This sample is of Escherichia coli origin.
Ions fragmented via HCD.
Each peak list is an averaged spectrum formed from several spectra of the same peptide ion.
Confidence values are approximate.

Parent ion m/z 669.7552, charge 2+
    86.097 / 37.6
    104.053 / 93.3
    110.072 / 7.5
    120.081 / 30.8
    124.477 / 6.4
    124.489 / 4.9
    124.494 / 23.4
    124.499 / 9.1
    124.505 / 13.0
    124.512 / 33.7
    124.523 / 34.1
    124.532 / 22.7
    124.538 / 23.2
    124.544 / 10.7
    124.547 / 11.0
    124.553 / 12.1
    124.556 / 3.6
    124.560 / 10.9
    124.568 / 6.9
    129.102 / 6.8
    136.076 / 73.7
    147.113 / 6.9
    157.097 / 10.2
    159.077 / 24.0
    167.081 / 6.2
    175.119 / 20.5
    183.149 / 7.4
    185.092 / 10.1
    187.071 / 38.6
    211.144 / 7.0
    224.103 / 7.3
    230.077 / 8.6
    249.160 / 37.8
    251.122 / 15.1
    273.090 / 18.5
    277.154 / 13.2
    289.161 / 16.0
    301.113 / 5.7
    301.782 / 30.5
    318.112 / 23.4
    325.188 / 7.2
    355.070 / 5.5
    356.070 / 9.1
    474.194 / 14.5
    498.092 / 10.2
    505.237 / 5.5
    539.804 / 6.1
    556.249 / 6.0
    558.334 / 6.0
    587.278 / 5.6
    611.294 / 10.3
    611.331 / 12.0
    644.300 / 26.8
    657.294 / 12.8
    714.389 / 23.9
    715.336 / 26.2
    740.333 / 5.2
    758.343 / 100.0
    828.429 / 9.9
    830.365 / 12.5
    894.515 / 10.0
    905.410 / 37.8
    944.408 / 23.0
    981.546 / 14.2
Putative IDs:
- DAMFT(ph)TSSENR | 70%
- DAMFTT(ph)SSENR | 20%
- DAMFTTS(ph)SENR | 5%
Labelled peaks, assuming the first: imm. M 104.053; imm. F 120.081; a2 159.077; y1 175.119; b2 187.071; y2 289.161; b3 318.112; y4 505.237